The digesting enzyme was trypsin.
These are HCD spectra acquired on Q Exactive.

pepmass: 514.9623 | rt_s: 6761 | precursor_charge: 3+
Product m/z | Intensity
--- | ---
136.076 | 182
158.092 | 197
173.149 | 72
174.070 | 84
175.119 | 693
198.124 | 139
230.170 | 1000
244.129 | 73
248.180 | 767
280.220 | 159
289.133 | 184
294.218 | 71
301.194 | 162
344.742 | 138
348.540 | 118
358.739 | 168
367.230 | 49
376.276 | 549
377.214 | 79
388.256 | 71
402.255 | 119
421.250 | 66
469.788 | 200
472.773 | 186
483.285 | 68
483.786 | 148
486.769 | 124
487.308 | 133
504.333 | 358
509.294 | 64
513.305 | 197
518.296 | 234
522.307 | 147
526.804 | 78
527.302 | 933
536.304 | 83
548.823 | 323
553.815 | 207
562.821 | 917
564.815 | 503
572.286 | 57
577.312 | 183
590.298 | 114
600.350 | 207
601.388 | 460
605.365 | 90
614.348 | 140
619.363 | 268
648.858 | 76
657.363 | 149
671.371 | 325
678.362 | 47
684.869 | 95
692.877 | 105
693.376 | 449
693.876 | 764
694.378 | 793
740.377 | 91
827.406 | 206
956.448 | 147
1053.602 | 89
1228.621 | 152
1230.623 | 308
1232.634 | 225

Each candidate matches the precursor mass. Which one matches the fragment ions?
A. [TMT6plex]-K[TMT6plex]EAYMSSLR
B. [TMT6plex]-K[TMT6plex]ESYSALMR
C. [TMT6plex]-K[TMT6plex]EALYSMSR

Answer: B
How many b and y ions does each candidate match? 5 for A, 13 for B and 5 for C.

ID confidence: 99%
Fragment annotation:
230.170  intact tag
527.302  b5++
562.821  b6++
175.119  y1
619.363  b7++
518.296  b5-H2O++
553.815  b6-H2O++
827.406  y7
158.092  y1-NH3
289.133  y2-NH3
577.312  y5
136.076  imm. Y
358.739  b2++
483.786  b4++
956.448  y8
402.255  b3++
740.377  y6
1053.602  b5
294.218  b1++